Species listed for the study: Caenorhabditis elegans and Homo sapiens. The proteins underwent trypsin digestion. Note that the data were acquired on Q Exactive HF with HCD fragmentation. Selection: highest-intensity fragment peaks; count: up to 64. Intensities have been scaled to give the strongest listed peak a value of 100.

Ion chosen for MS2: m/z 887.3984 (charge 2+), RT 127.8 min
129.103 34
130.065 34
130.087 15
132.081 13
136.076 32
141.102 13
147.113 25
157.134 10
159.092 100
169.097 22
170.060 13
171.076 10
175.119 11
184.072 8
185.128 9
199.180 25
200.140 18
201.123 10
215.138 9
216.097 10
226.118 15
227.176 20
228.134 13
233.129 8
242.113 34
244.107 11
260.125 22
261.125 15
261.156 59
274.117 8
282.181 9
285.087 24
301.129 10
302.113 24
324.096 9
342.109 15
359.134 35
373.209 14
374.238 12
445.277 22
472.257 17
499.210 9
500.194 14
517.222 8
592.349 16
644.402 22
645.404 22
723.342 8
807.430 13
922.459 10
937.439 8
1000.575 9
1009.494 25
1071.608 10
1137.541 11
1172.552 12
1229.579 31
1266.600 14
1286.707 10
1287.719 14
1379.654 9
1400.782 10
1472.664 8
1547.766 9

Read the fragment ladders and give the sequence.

The precursor at m/z 887.3984 with charge 2+ has a neutral mass of 1772.782 Da.

y ladder (C-terminus first), start = water + proton (19.018):
y1 147.113: +128.095 = K
y2 261.156: +114.043 = N
y3 374.238: +113.082 = L/I
y4 445.277: +71.039 = A
y5 592.349: +147.072 = F
y7 807.430: +215.081 = a gap that fits N + T, or Q + S (order open)
y8 922.459: +115.029 = D
y9 1009.494: +87.035 = S
y10 1172.552: +163.058 = Y
y11 1229.579: +57.027 = G
y13 1472.664: +243.085 = a gap that fits D + Q, or E + N, or G + W (order open)
Delta mass, final y ion to intact peptide (MH+): 301.13 = a gap that fits D + W (order open)

b series, N-terminal end first, starting from the mass of a proton (1.007):
b2 302.113: +301.106 = a gap that fits D + W (order open)
b3 359.134: +57.021 = G

Across the two ladders, b 359.134 to the complement of y 1229.579: 186.08 = W

Partial sequence: [gap 301.106]GWGYSD[gap 215.081]FALNK. L is written for L/I.

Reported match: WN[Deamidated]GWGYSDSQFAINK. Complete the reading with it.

WN[Deamidated] weighs 301.106, for the gap of 301.106.
SQ weighs 215.091, for the gap of 215.081.
Total: 1772.779 Da calculated, 1772.782 Da from the precursor.

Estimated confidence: confident, 98%
Marked peaks: 147.113 -> y1 +K, 261.156 -> y2 +N, 374.238 -> y3 +I, 445.277 -> y4 +A, 592.349 -> y5 +F, 807.430 -> y7 +SQ, 922.459 -> y8 +D, 1009.494 -> y9 +S, 1172.552 -> y10 +Y, 1229.579 -> y11 +G, 1472.664 -> y13 +GW, 302.113 -> b2 +WN[Deamidated], 359.134 -> b3 +G, 129.103 -> y1-H2O, 130.087 -> y1-NH3, 285.087 -> b2-NH3, 342.109 -> b3-NH3, 274.117 -> a2, 157.134 -> int(AI-CO), 185.128 -> int(AI), 200.140 -> int(IN-CO), 216.097 -> int(SQ), 228.134 -> int(IN), 244.107 -> int(GW), 301.129 -> int(GWG), 136.076 -> Y immonium, 159.092 -> W immonium